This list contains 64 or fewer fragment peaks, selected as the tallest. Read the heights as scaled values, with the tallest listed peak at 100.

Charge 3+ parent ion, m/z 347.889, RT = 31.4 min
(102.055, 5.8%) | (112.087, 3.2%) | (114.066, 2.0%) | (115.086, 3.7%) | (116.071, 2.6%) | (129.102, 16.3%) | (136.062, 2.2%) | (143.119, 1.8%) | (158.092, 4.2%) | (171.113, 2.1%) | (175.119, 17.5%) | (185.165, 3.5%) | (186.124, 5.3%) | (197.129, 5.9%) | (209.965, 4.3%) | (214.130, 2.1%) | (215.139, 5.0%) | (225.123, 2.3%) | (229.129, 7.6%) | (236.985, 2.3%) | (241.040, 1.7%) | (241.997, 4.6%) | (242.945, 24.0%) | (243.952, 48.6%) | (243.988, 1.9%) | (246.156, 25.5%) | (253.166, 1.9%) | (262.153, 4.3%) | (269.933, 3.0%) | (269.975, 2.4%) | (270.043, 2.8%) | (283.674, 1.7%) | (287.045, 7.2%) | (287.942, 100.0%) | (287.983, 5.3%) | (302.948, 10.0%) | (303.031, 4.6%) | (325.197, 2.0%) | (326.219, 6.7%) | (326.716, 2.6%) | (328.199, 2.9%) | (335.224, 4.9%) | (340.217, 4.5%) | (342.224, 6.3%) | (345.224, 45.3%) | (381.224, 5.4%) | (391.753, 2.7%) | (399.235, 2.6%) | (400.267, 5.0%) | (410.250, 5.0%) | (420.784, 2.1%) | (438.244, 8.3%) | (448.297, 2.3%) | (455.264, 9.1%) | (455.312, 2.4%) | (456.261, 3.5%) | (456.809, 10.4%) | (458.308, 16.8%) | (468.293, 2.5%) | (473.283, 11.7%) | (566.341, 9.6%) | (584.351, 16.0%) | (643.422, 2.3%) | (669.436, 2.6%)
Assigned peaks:
y1 +R: 175.119
y2 +A: 246.156
y3 +V: 345.224
y4 +L: 458.308
y6 +GK: 643.422
y7^2+ +R: 400.267
y8^2+ +L: 456.809
b3 +ELR: 399.235
b4 +G: 456.261
b5 +K: 584.351
y1-17: 158.092
y2-17: 229.129
y3-17: 328.199
y7-17^2+: 391.753
y8-17^2+: 448.297
b2-18: 225.123
b3-18: 381.224
b4-18: 438.244
b5-18: 566.341
b5-18^2+: 283.674
b6-18^2+: 340.217
a1: 102.055
a2: 215.139
RGK internal: 342.224
LRGK internal: 455.312
Imm-R-17: 112.087
Suggested sequence: ELRGKLVAR
Estimated confidence: confident, 99%
Not ruled out: none close
Backbone bonds with an ion: 8 of 8
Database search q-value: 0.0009
From protein: Fucose-1-phosphate guanylyltransferase (FPGT, O14772)
Location: 38-46
Order not shown by the fragments: none

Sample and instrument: The sample comes from Homo sapiens. Experimental condition: material: peripheral blood mononuclear cells; clinical group: acute myeloid leukemia; extract: HLA-bound peptides (immunoprecipitation). There was no protease digestion in this experiment. Ions fragmented via HCD.